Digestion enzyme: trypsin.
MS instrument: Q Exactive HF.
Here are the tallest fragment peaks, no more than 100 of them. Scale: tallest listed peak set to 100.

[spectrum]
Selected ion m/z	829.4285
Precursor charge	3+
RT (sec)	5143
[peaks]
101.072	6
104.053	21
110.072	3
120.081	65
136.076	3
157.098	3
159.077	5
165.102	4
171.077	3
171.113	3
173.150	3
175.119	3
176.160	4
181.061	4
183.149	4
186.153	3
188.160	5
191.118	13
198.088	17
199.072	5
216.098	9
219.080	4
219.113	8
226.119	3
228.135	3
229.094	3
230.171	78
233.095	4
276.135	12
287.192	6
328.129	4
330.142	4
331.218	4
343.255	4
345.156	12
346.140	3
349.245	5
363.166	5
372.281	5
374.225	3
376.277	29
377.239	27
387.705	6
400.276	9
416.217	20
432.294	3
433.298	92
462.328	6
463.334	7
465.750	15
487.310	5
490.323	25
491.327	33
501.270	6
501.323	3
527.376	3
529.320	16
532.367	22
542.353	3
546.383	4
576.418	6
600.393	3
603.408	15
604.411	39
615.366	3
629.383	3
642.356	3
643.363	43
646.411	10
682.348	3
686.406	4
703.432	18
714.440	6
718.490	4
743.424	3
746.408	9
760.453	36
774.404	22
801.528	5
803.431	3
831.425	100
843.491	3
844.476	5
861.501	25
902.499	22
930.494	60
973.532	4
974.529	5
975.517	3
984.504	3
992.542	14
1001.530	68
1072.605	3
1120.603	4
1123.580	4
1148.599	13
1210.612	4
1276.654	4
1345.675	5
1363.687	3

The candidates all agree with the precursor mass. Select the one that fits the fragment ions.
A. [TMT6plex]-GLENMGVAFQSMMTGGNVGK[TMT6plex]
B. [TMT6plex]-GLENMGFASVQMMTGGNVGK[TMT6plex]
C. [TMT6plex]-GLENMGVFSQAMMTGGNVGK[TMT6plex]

[TMT6plex]-GLENMGVAFQSMMTGGNVGK[TMT6plex], listed as A. The counts of b and y ions that match are 21 for A, 16 for B and 17 for C.

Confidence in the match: 0.99
Assigned peaks: immonium Q = 101.07, immonium M = 104.05, immonium F = 120.08, internal-GV = 157.10, internal-TG = 159.08, internal-VA = 171.11, internal-AF-28 = 191.12, internal-QS-18 = 198.09, internal-QS = 216.10, internal-SM = 219.08, internal-AF = 219.11, internal-GVA = 228.14, internal-GGN = 229.09, cleaved tag = 230.17, internal-MT = 233.10, internal-FQ = 276.14, b1 = 287.19, internal-TGGN = 330.14, internal-FQS-18 = 345.16, internal-FQS = 363.17, a2 = 372.28, y1 = 376.28, b2 = 400.28, y2 = 433.30, a3 = 501.32, b3 = 529.32, y3 = 532.37, a4 = 615.37, y4-17 = 629.38, b4 = 643.36, y4 = 646.41, y5-17 = 686.41, y5 = 703.43, y6-17 = 743.42, a5 = 746.41, y6 = 760.45, b5 = 774.40, a6 = 803.43, b6 = 831.43, y7-18 = 843.49, y7-17 = 844.48, y7 = 861.50, a7 = 902.50, b7 = 930.49, a8 = 973.53, y8-18 = 974.53, y8-17 = 975.52, b8-17 = 984.50, y8 = 992.54, b8 = 1001.53, a9 = 1120.60, y9 = 1123.58, b9 = 1148.60, y10 = 1210.61, b10 = 1276.65, b11-18 = 1345.68, b11 = 1363.69